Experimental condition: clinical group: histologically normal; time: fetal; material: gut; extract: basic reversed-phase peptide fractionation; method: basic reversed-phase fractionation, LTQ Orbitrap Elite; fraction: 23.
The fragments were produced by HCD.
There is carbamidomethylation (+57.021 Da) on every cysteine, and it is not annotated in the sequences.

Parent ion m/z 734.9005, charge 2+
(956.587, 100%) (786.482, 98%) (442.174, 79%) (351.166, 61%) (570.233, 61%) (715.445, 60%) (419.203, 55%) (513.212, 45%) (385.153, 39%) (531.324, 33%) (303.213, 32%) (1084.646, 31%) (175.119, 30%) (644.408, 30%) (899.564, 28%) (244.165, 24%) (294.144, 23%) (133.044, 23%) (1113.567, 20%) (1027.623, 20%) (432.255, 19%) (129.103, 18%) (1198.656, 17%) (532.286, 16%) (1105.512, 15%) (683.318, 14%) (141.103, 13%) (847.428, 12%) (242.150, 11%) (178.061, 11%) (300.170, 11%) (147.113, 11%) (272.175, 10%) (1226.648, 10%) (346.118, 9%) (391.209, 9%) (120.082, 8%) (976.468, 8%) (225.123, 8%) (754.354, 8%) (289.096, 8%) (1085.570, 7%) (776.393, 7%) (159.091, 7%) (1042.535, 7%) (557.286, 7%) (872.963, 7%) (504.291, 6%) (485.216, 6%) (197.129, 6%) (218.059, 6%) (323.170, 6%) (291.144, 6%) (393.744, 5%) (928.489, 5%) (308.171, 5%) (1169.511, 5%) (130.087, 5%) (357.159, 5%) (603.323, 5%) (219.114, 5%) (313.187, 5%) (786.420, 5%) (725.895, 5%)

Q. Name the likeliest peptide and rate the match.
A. [Gln->pyro-Glu]-QLCGAGLAAIVEKR (0.99)

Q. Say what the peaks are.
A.
C(cam) immonium 133.044
y1 175.119
a2 197.129
int CG 218.059
b2 225.123
int AGL 242.150
int CGA 289.096
y2 303.213
int AGLA 313.187
int CGAG 346.118
a3 357.159
b3 385.153
y7 2+ 393.744
y3 432.255
b4 442.174
a5 485.216
b5 513.212
y4 531.324
b6 570.233
y5 644.408
b7 683.318
y6 715.445
p-H2O 2+ 725.895
b8 754.354
y7 786.482
y8 899.564
y9 956.587
y10 1027.623
y11 1084.646